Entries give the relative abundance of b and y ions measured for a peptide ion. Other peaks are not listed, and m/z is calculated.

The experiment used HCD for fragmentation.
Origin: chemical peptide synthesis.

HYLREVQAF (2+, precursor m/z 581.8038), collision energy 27
m/z: 463.746; Int: 100 "b7++"
m/z: 499.264; Int: 94 "b8++"
m/z: 862.478; Int: 50 "y7+"
m/z: 1025.542; Int: 49 "y8+"
m/z: 464.250; Int: 37 "y4+"
m/z: 301.130; Int: 32 "b2+"
m/z: 166.086; Int: 21 "y1+"
m/z: 926.484; Int: 21 "b7+"
m/z: 237.123; Int: 16 "y2+"
m/z: 798.426; Int: 15 "b6+"
m/z: 997.521; Int: 10 "b8+"
m/z: 399.716; Int: 8 "b6++"
m/z: 749.394; Int: 7 "y6+"
m/z: 365.182; Int: 4 "y3+"
m/z: 699.357; Int: 4 "b5+"
m/z: 350.182; Int: 3 "b5++"
m/z: 414.214; Int: 2 "b3+"
m/z: 570.315; Int: 2 "b4+"

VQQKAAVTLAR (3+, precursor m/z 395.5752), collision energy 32
m/z: 460.288; Int: 100 "y4+"
m/z: 701.430; Int: 55 "y7+"
m/z: 175.119; Int: 40 "y1+"
m/z: 630.393; Int: 38 "y6+"
m/z: 359.240; Int: 37 "y3+"
m/z: 559.356; Int: 31 "y5+"
m/z: 246.156; Int: 27 "y2+"
m/z: 470.285; Int: 19 "b9++"
m/z: 228.134; Int: 18 "b2+"
m/z: 829.525; Int: 16 "y8+"
m/z: 626.362; Int: 13 "b6+"
m/z: 356.193; Int: 7 "b3+"
m/z: 415.266; Int: 7 "y8++"
m/z: 555.325; Int: 7 "b5+"
m/z: 484.288; Int: 3 "b4+"
m/z: 230.648; Int: 2 "y4++"
m/z: 278.166; Int: 2 "b5++"
m/z: 725.430; Int: 2 "b7+"
m/z: 313.685; Int: 1 "b6++"

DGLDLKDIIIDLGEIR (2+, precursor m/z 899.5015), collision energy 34
m/z: 1156.657; Int: 100 "y10+"
m/z: 587.351; Int: 76 "y5+"
m/z: 928.546; Int: 60 "y8+"
m/z: 1041.630; Int: 54 "y9+"
m/z: 1284.752; Int: 46 "y11+"
m/z: 401.167; Int: 38 "b4+"
m/z: 815.462; Int: 38 "y7+"
m/z: 175.119; Int: 34 "y1+"
m/z: 288.203; Int: 33 "y2+"
m/z: 702.378; Int: 27 "y6+"
m/z: 286.140; Int: 19 "b3+"
m/z: 757.373; Int: 15 "b7+"
m/z: 642.880; Int: 11 "y11++"
m/z: 870.457; Int: 10 "b8+"
m/z: 514.251; Int: 9 "b5+"
m/z: 699.422; Int: 8 "y12++"
m/z: 983.541; Int: 8 "b9+"
m/z: 841.988; Int: 7 "y15++"
m/z: 474.267; Int: 6 "y4+"
m/z: 173.056; Int: 5 "b2+"
m/z: 1512.863; Int: 5 "y13+"
m/z: 417.246; Int: 4 "y3+"

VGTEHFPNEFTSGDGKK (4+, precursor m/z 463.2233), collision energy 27
m/z: 591.310; Int: 100 "y6+"
m/z: 692.357; Int: 81 "y7+"
m/z: 504.278; Int: 47 "y5+"
m/z: 584.273; Int: 47 "y16+++"
m/z: 506.230; Int: 27 "b9++"
m/z: 590.286; Int: 25 "y11++"
m/z: 332.229; Int: 21 "y3+"
m/z: 296.158; Int: 20 "y6++"
m/z: 839.426; Int: 19 "y8+"
m/z: 346.682; Int: 16 "y7++"
m/z: 157.097; Int: 14 "b2+"
m/z: 420.217; Int: 13 "y8++"
m/z: 447.256; Int: 11 "y4+"
m/z: 524.246; Int: 11 "b5+"
m/z: 565.265; Int: 11 "y15+++"
m/z: 1011.453; Int: 11 "b9+"
m/z: 147.113; Int: 9 "y1+"
m/z: 441.709; Int: 9 "b8++"
m/z: 671.315; Int: 9 "b6+"
m/z: 252.642; Int: 7 "y5++"
m/z: 166.618; Int: 6 "y3++"
m/z: 393.860; Int: 6 "y11+++"
m/z: 663.820; Int: 6 "y12++"
m/z: 882.410; Int: 5 "b8+"
m/z: 484.738; Int: 4 "y9++"
m/z: 732.349; Int: 4 "y13++"
m/z: 968.468; Int: 4 "y9+"
m/z: 541.759; Int: 3 "y10++"
m/z: 224.132; Int: 2 "y4++"
m/z: 258.145; Int: 2 "b3+"
m/z: 262.627; Int: 2 "b5++"
m/z: 275.208; Int: 2 "y2+"
m/z: 336.161; Int: 2 "b6++"
m/z: 442.882; Int: 2 "y12+++"
m/z: 488.569; Int: 2 "y13+++"
m/z: 579.764; Int: 2 "b10++"
m/z: 630.288; Int: 2 "b11++"
m/z: 1082.511; Int: 2 "y10+"
m/z: 531.583; Int: 1 "y14+++"
m/z: 796.871; Int: 1 "y14++"
m/z: 1158.521; Int: 1 "b10+"

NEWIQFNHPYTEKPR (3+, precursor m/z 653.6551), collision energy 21
m/z: 858.436; Int: 100 "y13++"
m/z: 765.397; Int: 69 "y12++"
m/z: 708.855; Int: 50 "y11++"
m/z: 244.093; Int: 36 "b2+"
m/z: 430.172; Int: 27 "b3+"
m/z: 644.825; Int: 24 "y10++"
m/z: 543.256; Int: 9 "b4+"
m/z: 571.291; Int: 8 "y9++"
m/z: 445.740; Int: 4 "y7++"
m/z: 514.270; Int: 4 "y8++"
m/z: 671.315; Int: 2 "b5+"
m/z: 890.473; Int: 2 "y7+"
m/z: 922.958; Int: 2 "y14++"
m/z: 272.172; Int: 1 "y2+"

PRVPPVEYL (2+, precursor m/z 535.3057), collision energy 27
m/z: 775.446; Int: 100 "b7+"
m/z: 295.165; Int: 34 "y2+"
m/z: 646.404; Int: 24 "b6+"
m/z: 388.227; Int: 21 "b7++"
m/z: 938.509; Int: 17 "b8+"
m/z: 132.102; Int: 13 "y1+"
m/z: 469.758; Int: 10 "b8++"
m/z: 274.171; Int: 9 "b5++"
m/z: 353.230; Int: 5 "b3+"
m/z: 254.161; Int: 4 "b2+"
m/z: 323.705; Int: 4 "b6++"
m/z: 717.382; Int: 3 "y6+"
m/z: 225.645; Int: 2 "b4++"
m/z: 424.208; Int: 2 "y3+"
m/z: 450.282; Int: 2 "b4+"
m/z: 620.329; Int: 1 "y5+"